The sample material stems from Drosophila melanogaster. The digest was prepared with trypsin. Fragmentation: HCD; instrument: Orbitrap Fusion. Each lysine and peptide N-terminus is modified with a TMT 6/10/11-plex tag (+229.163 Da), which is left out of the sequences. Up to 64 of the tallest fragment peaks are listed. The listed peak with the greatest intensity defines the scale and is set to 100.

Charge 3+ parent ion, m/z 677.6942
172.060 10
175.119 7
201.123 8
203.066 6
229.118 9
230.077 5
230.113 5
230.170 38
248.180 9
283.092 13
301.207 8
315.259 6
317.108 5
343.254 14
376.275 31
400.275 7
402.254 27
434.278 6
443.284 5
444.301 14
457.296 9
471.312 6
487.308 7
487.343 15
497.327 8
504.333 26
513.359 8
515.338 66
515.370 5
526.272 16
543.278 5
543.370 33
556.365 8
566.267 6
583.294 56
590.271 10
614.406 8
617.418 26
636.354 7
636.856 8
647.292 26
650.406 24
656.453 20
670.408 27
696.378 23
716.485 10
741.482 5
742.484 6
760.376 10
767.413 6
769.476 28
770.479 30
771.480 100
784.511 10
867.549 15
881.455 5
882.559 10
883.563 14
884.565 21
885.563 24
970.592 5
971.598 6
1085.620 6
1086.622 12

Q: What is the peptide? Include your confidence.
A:
  LTVLDLSDNALGPNGM(ox)R: 0.99

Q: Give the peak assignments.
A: b5 at 771.480; y6-CH4SO at 583.294; whole tag at 230.170; b3 at 543.370; y6 at 647.292; b6+i at 885.563; y7-CH4SO at 696.378; b6 at 884.565; b4 at 656.453; y5-CH4SO at 526.272; b1 at 343.254; b2 at 444.301; b8 at 1086.622; y5 at 590.271; y7 at 760.376; y1 at 175.119; a1 at 315.259; b7 at 971.598; y8-CH4SO at 767.413; y9-CH4SO at 881.455; int SDN at 317.108; a3 at 515.370
Further peaks fit a co-eluting peptide: LNVNVISDTQVLQK, charge 3, m/z 677.07; its peaks: y1 at 376.275; b2 at 457.296; y2 at 504.333; b3 at 556.365; y3 at 617.418; b4 at 670.408; y4 at 716.485; b5 at 769.476; b6 at 882.559